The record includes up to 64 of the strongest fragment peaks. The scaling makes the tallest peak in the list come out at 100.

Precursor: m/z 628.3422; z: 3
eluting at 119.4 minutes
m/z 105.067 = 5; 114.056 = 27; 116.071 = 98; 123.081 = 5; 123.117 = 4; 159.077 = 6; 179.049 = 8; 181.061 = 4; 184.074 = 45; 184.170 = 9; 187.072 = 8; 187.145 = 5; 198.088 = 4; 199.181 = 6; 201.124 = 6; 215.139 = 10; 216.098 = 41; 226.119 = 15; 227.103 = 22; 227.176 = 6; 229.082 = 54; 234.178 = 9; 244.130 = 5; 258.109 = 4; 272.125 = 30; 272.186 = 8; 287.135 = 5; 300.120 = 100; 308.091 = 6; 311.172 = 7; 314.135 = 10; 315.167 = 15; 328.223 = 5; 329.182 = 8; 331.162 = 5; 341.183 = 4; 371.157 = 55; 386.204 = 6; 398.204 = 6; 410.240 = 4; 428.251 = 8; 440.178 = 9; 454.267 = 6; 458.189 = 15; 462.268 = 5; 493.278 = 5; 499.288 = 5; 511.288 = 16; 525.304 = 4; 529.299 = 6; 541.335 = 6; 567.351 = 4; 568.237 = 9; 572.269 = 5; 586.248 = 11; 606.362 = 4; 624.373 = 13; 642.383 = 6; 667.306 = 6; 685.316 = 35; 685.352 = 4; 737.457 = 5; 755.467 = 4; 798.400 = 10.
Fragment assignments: [(116.071, "y1 +P"), (244.130, "y2 +Q"), (331.162, "y3 +S"), (114.056, "b1 +(ac)-A"), (229.082, "b2 +D"), (300.120, "b3 +A"), (371.157, "b4 +A"), (458.189, "b5 +S"), (586.248, "b6 +Q"), (685.316, "b7 +V"), (798.400, "b8 +L"), (226.119, "y2-H2O"), (227.103, "y2-NH3"), (314.135, "y3-NH3"), (440.178, "b5-H2O"), (568.237, "b6-H2O"), (667.306, "b7-H2O"), (272.125, "a3"), (159.077, "int. AS"), (187.072, "int. DA"), (187.145, "int. LT-CO"), (198.088, "int. SQ-H2O"), (199.181, "int. LL-CO"), (201.124, "int. LS"), (215.139, "int. LT"), (216.098, "int. SQ"), (227.176, "int. LL"), (258.109, "int. DAA"), (287.135, "int. ASQ"), (311.172, "int. LSQ-H2O"), (315.167, "int. SQV"), (328.223, "int. LTI"), (329.182, "int. LSQ"), (386.204, "int. ASQV"), (428.251, "int. SQVL")]
Proposed peptide: (ac)-ADAASQVLLGSGLTILSQP (near certain)
Mods: acetylation on the N-terminus
Elemental formula: C82H139N21O29
Monoisotopic mass: 1882.0048 Da
Bonds covered: 11 of 18
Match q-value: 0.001
Precursor neutral mass: 1882.005 Da

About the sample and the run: The sample under study is from Mus musculus. Recorded for this sample: material: liver; strain: C57BL/KS; genotype: Lepr db/+; health: lean control; time: age 15 weeks. A protease was not used on the sample before the peptides were measured. Which fragmentation method? HCD.